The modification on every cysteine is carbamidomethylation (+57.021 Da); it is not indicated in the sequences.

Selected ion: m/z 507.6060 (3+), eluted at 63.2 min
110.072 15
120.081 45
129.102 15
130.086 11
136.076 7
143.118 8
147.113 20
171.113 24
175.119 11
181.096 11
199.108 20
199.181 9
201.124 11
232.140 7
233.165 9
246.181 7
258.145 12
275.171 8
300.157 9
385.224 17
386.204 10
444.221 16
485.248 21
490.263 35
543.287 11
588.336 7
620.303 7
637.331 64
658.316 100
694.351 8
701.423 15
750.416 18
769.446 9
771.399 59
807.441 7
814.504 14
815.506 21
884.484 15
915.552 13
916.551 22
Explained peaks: 147.113 (y1), 275.171 (y2), 490.263 (y4), 637.331 (y5), 750.416 (y6), 444.221 (b4), 543.287 (b5), 658.316 (b6), 771.399 (b7), 386.204 (b7(2+)), 884.484 (b8), 129.102 (y1-18), 130.086 (y1-17), 258.145 (y2-17), 620.303 (y5-17), 201.124 (internal TV), 120.081 (immonium F)
First choice: RDATVDLLFSQQK (prob. 0.99)
Molecular formula: C66H109N19O22 | Theoretical neutral mass: 1519.7995 Da | Intensity explained: 61% | Bond coverage: 8 of 12 | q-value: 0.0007 | Observed mass: 1519.796 Da | Residues the ladder does not order: R1-T4, S10-Q11

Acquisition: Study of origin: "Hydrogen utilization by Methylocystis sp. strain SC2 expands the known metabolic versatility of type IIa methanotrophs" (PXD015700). Source species: Methylocystis hydrogenophila. Experimental condition: strain: SC2; material: cells. Digest: trypsin. Instrument used: Q Exactive.